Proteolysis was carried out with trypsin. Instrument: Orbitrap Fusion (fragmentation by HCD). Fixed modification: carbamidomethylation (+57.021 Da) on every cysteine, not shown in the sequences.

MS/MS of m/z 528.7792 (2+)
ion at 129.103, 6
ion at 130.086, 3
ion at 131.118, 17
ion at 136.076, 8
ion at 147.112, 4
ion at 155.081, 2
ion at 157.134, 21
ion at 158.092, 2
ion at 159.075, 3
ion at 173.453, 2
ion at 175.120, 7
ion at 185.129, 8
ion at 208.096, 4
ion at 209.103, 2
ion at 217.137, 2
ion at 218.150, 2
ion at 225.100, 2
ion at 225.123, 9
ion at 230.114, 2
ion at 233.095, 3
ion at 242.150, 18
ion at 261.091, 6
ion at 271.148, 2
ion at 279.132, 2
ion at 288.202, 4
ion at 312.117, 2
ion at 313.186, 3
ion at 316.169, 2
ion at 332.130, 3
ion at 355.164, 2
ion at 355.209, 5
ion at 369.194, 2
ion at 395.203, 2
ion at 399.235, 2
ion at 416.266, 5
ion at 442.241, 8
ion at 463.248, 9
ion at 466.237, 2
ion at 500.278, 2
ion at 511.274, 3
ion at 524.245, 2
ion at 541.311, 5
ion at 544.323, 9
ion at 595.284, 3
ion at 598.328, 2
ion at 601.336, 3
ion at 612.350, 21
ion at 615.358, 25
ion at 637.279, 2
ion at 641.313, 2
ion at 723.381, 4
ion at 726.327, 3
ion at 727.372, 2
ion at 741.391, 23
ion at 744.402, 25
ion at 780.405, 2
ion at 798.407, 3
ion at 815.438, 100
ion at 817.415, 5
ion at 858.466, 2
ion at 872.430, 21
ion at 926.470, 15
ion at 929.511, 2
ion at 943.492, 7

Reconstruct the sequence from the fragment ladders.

A precursor at m/z 528.7792 with charge 2+ means a neutral mass of 1055.544 Da.

y series | from C-terminus | start H2O + H+ (19.018):
y1 147.112: +128.094 = K
y2 218.150: +71.038 = A
y3 355.209: +137.059 = H
y4 442.241: +87.032 = S
y5 541.311: +99.070 = V
y6 612.350: +71.039 = A
y7 741.391: +129.041 = E
y8 872.430: +131.039 = M
Gap between the last y ion and the whole peptide (MH+): 184.12 = perhaps A + L/I (order unknown)

From the N-terminus, the b series, with one proton (1.007) as its origin:
b2 185.129: +184.122 = perhaps A + L/I (order unknown)
b3 316.169: +131.040 = M

The steps fix <gap 184.122>MEAVSHAK, where a mass stands for residues that they leave open.

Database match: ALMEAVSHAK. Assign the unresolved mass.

- AL: calculated 184.121, observed 184.122
Total: 1055.543 Da calculated, 1055.544 Da from the precursor.

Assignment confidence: 0.99
Interpreted peaks: {"y1-H2O": 129.10, "y1-NH3": 130.09, "y1": 147.11, "a2": 157.13, "b2": 185.13, "y2": 218.15, "b3": 316.17, "internal MEA": 332.13, "y3": 355.21, "internal AVSH": 395.20, "y4": 442.24, "y5": 541.31, "y6": 612.35, "y7-H2O": 723.38, "y7": 741.39, "y8": 872.43}
Looks chimeric with: LQAEAQQLR [z=2] - y1 175.12, b2 242.15, y2 288.20, b3 313.19, y4 544.32, y5 615.36, y6 744.40, y7 815.44, y8 943.49